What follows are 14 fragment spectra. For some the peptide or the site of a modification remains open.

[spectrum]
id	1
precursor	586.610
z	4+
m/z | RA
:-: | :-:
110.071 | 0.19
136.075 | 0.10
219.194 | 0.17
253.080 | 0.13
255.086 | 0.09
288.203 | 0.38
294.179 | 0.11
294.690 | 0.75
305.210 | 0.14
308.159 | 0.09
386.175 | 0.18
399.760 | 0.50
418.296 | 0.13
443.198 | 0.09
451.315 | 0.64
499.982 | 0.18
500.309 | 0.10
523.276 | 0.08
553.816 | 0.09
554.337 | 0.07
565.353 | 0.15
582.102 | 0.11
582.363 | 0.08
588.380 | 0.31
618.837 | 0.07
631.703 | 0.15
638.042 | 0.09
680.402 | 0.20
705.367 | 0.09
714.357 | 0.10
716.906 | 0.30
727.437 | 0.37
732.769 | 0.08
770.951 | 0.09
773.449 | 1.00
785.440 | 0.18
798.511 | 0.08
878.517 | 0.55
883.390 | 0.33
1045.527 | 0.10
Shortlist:
  [iTRAQ8plex]-GILEEYRAPVLPLHK[iTRAQ8plex], 45%
  something else, 55%
Annotated peaks:
imm(H)	110.071
imm(Y)	136.075
y2²⁺	294.690
tag ion	305.210
y4²⁺	399.760
y1	451.315
y10³⁺	499.982
parent-H2O⁴⁺	582.102
y2	588.380
b8²⁺	618.837
b14³⁺	631.703
b10²⁺	716.906
b11²⁺	773.449
y4	798.511
b13²⁺	878.517

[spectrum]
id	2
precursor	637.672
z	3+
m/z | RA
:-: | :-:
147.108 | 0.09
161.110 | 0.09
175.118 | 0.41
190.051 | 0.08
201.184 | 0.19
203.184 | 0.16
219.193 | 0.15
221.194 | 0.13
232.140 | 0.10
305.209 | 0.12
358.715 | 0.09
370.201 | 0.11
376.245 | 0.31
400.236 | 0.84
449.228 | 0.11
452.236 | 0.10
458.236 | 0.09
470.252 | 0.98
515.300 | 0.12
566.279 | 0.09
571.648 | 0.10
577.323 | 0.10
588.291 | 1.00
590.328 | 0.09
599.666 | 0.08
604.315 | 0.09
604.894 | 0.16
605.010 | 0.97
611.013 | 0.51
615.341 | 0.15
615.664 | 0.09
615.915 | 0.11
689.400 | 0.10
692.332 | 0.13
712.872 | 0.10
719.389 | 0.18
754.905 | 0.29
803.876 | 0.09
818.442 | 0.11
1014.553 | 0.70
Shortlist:
  [iTRAQ8plex]-APSRT[Phospho]PVEVVSQTR, 70%
  [iTRAQ8plex]-APS[Phospho]RTPVEVVSQTR, 5%
  something else, 25%
Annotated peaks under the best match:
y1	175.118
tag ion	305.209
b4²⁺	358.715
b1	376.245
b5-H3PO4²⁺	400.236
b5²⁺	449.228
y5	590.328
parent-H3PO4³⁺	605.010
y6	689.400
y13-H3PO4²⁺	719.389
y7	818.442
y9	1014.553

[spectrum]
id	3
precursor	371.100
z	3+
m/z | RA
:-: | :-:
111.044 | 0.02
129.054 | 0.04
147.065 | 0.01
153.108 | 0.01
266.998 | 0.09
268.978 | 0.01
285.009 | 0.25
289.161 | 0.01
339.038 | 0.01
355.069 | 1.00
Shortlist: none found

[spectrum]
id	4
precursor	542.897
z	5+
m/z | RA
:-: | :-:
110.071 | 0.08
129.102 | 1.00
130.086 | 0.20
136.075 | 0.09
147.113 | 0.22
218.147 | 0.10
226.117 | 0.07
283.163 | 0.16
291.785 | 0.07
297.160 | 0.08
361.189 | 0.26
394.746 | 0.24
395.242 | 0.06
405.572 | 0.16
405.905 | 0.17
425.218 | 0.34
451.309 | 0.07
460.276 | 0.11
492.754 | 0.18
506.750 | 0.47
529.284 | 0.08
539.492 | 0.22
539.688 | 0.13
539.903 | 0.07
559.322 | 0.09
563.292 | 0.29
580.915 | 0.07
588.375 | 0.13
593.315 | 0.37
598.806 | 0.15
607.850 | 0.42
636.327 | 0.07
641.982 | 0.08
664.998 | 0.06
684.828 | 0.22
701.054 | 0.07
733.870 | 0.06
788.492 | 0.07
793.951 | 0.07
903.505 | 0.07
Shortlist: unassigned

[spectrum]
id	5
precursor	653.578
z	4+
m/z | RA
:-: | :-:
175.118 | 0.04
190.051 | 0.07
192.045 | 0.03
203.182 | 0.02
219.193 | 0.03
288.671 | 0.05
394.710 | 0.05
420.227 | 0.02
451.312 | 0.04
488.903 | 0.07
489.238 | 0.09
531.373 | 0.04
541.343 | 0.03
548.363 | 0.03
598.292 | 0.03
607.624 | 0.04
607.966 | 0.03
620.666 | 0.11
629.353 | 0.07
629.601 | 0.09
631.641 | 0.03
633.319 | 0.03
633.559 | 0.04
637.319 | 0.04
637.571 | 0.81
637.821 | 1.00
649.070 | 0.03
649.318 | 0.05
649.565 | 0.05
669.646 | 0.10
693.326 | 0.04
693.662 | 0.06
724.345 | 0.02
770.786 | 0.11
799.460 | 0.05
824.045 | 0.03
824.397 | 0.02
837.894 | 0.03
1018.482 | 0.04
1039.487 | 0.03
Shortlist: unknown

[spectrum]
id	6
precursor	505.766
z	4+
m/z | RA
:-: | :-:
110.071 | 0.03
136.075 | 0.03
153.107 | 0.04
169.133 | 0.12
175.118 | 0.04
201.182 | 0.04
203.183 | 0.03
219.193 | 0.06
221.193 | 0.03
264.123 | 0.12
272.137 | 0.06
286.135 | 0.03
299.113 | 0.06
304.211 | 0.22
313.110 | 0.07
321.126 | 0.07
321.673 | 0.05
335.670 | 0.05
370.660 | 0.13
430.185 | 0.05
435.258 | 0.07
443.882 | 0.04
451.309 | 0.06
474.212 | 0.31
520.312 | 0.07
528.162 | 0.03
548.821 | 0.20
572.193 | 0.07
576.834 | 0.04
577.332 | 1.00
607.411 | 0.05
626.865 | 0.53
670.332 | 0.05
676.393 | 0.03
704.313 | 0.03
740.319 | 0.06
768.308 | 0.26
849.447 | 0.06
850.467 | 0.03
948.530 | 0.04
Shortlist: no peptide assigned

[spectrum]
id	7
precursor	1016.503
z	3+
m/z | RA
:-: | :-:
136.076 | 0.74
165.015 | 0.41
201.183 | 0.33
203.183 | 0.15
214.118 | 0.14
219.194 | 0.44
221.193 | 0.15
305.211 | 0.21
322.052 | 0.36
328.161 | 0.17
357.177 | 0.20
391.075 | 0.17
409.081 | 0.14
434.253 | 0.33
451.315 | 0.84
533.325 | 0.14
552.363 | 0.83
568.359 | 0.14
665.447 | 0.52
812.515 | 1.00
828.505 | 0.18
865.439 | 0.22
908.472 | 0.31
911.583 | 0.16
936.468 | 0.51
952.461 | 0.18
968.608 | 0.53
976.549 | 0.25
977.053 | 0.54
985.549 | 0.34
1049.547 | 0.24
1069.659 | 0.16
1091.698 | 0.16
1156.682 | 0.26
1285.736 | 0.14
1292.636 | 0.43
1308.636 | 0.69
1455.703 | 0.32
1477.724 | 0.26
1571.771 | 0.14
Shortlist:
  [iTRAQ8plex]-EVGWGALGADY[Phospho]VC[Carbamidomethyl]ESTGVFLTK[iTRAQ8plex], 98%
Calculated mass: 3046.4972 Da
Source protein: Glyceraldehyde-3-phosphate dehydrogenase (GapC1, Q9M7R4)
Order taken from the database: G3-C13
Annotated peaks:
imm(Y)	136.076
tag ion	305.211
LGAD internal	357.177
b1	434.253
y1	451.315
b2	533.325
y2	552.363
y3	665.447
y4	812.515
y5	911.583
y6	968.608
y7	1069.659
y8	1156.682
y9	1285.736

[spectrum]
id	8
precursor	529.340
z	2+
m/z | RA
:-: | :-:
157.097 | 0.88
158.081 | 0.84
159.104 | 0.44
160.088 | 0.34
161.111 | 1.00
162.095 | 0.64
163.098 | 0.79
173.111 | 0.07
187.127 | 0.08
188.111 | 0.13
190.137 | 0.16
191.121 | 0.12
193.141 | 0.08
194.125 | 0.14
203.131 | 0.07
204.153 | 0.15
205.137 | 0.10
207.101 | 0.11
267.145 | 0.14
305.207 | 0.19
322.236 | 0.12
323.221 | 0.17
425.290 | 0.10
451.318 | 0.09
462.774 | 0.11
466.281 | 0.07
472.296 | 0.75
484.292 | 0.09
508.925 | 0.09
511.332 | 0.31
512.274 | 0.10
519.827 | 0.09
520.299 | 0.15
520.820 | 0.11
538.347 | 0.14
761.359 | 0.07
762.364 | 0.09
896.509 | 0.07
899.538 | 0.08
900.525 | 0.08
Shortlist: unassigned

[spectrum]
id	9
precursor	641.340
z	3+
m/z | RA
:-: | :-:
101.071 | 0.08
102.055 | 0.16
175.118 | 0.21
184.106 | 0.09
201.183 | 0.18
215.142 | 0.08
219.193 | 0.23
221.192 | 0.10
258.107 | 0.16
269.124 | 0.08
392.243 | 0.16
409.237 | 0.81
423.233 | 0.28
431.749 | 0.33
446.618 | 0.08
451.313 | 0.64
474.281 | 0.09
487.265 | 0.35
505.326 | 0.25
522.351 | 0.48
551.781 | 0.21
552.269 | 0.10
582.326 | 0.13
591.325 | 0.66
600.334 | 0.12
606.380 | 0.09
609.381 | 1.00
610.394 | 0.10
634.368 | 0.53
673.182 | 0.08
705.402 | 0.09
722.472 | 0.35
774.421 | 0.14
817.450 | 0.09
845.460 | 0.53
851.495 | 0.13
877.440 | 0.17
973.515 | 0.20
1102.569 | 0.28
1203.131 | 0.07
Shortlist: not identified

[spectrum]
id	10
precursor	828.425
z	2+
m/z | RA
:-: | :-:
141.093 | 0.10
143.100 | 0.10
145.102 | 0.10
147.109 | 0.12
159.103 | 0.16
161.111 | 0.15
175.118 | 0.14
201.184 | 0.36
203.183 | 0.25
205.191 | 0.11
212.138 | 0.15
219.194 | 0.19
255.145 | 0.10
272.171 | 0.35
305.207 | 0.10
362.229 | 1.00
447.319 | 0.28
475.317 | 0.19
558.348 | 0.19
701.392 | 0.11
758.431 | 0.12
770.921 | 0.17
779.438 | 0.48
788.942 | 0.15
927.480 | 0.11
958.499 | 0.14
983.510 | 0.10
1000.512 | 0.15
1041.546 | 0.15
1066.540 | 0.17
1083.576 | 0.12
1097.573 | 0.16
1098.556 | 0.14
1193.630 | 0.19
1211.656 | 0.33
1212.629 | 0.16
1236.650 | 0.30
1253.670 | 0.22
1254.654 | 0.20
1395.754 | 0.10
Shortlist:
  [iTRAQ8plex]-GIT[Phospho]GGTNAATRPR, 75%
  something else, 25%
Annotated peaks:
y1	175.118
y2-NH3	255.145
y2	272.171
b1	362.229
a2	447.319
b2	475.317
b3-H3PO4	558.348
parent-H3PO4²⁺	779.438
y10-NH3	983.510
y10	1000.512
y11-H3PO4	1083.576

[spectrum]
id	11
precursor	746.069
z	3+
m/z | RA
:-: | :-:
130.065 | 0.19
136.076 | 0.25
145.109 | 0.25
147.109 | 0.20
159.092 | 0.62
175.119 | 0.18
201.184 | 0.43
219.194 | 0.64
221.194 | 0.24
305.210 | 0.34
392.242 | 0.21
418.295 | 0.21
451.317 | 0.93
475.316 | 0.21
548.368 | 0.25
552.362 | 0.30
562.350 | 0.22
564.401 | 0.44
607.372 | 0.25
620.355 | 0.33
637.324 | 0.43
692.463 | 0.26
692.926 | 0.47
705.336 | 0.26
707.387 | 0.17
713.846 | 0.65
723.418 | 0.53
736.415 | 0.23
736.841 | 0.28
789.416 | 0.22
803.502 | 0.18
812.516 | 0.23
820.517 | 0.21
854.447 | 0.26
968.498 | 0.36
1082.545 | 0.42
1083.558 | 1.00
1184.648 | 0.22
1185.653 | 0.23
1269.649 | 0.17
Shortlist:
  [iTRAQ8plex]-GLSFSTADWM[Oxidation]QQLK[iTRAQ8plex], 98%
Calculated mass: 2235.1819 Da
Source protein: Phosphatidylinositol-specific phospholipase C X domain-containing protein (PTTT1_LOCUS50183, A0A8J9SIT8)
Order taken from the database: G1-L2, F4-D8
Annotated peaks:
imm(W)	159.092
tag ion	305.210
y1	451.317
b2	475.316
b3	562.350
y2	564.401
y3	692.463
y4	820.517
b8	1083.558
b9	1269.649

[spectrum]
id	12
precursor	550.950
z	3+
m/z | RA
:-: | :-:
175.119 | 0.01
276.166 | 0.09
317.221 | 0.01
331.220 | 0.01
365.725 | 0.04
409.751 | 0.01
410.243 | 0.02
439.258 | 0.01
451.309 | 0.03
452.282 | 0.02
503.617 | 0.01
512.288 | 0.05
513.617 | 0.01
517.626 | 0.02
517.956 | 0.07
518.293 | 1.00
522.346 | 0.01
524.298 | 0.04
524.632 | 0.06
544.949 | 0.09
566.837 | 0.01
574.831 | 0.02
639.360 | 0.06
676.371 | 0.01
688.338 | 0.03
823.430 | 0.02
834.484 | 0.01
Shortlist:
  [iTRAQ8plex]-RTVS[Phospho]FGTLETR, 75%
  something else, 25%
Annotated peaks:
y1	175.119
y2	276.166
b3²⁺	331.220
b4-H3PO4²⁺	365.725
b5-H3PO4²⁺	439.258
y4	518.293
parent-H2O³⁺	544.949
b9-H3PO4²⁺	639.360
y6	676.371
y7	823.430

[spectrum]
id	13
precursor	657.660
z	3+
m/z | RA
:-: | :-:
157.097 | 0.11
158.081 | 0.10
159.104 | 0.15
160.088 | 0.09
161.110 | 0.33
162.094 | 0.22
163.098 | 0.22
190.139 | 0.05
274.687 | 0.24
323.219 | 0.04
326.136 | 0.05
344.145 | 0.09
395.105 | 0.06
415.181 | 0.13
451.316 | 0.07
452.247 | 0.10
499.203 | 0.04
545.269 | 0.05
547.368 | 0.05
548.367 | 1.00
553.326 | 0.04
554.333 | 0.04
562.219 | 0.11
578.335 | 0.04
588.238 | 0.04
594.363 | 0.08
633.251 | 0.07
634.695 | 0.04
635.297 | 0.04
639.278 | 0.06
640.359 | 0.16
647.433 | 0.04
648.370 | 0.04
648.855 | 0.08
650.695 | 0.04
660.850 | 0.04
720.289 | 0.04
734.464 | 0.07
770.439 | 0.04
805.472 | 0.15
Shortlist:
  [Acetyl]-ATEAM[Oxidation]ASGSTNGTSVPK[iTRAQ8plex], 95%
Calculated mass: 1969.9569 Da
Source protein: methylmalonate-semialdehyde dehydrogenase (CoA acylating) (PTTT1_LOCUS13502, A0A8J9THY1)
Order taken from the database: A1-E3, G8-T13
Annotated peaks:
y2²⁺	274.687
b3-H2O	326.136
b3	344.145
b4	415.181
y1	451.316
y2	548.367
b5	562.219
b6	633.251
y3	647.433
y11-H2O²⁺	660.850
b7	720.289
y4	734.464

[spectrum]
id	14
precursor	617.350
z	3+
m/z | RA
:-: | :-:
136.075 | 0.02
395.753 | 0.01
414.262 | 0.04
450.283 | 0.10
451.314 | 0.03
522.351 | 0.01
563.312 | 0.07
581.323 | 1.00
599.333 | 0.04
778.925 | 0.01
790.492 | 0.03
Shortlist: none found

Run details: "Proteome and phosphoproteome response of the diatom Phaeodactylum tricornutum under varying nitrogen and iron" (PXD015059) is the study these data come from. The sample originates from Phaeodactylum tricornutum. The diatom Phaeodactylum tricornutum was grown under varying iron levels over a diel cycle, or under short-term nitrogen changes with different nitrogen sources. The proteome and phosphoproteome were profiled with iTRAQ labelling to find phosphorylation changes tied to nutrient status. enzyme=trypsin. These spectra were measured on LTQ Orbitrap Velos.